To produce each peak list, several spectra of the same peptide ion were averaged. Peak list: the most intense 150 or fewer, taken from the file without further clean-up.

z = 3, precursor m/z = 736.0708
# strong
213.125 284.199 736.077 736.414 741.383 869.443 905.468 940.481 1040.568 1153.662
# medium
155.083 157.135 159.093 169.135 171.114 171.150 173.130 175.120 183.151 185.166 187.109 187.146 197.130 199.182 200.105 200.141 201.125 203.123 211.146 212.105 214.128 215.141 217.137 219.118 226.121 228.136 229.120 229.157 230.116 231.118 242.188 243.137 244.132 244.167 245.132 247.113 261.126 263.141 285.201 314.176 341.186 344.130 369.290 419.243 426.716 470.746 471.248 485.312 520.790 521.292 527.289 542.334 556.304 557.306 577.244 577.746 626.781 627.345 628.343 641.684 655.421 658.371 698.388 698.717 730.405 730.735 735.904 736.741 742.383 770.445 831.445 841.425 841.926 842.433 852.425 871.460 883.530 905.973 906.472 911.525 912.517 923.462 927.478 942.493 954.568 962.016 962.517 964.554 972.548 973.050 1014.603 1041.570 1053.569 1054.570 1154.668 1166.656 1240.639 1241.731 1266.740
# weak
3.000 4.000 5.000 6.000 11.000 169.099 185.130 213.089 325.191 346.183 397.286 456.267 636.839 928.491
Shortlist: {"LGILKGDVDELIAQNAHRPF": 0.99}
Calculated mass: 2205.1906 Da
Explained intensity: 55%
Bond coverage: 15 of 19
Organism: Escherichia coli
Peak assignments: 263.141 is y2; 419.243 is y3; 556.304 is y4; 627.345 is y5; 314.176 is y5^2; 741.383 is y6; 869.443 is y7; 940.481 is y8; 470.746 is y8^2; 1053.569 is y9; 527.289 is y9^2; 1166.656 is y10; 841.425 is y15^2; 905.468 is y16^2; 962.016 is y17^2; 641.684 is y17^3; 698.388 is y19^3; 171.114 is b2; 284.199 is b3; 397.286 is b4; 911.525 is b9; 456.267 is b9^2; 1040.568 is b10; 520.790 is b10^2; 1153.662 is b11; 1266.740 is b12; 972.548 is b18^2; 245.132 is y2-H2O; 852.425 is y7-NH3; 426.716 is y7-NH3^2; 923.462 is y8-NH3; 369.290 is a4; 883.530 is a9; 730.405 is parent-NH3^3; 736.077 is parent^3; 157.135 is internal IA-CO; 185.130 is internal IA; 200.105 is internal AQ; 215.141 is internal EL-CO; 242.188 is internal LK; 243.137 is internal EL; 471.248 is internal DELI; 285.201 is b3 M+1; 521.292 is b10^2 M+1; 557.306 is y4 M+1; 628.343 is y5 M+1; 698.717 is y19^3 M+1; 730.735 is parent-NH3^3 M+1; 742.383 is y6 M+1; 841.926 is y15^2 M+1; 842.433 is y15^2 M+2; 905.973 is y16^2 M+1; 906.472 is y16^2 M+2; 912.517 is b9 M+1; 962.517 is y17^2 M+1; 973.050 is b18^2 M+1; 1041.570 is b10 M+1; 1054.570 is y9 M+1; 1154.668 is b11 M+1

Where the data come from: The sample was obtained from Escherichia coli. Fragmentation technique: HCD.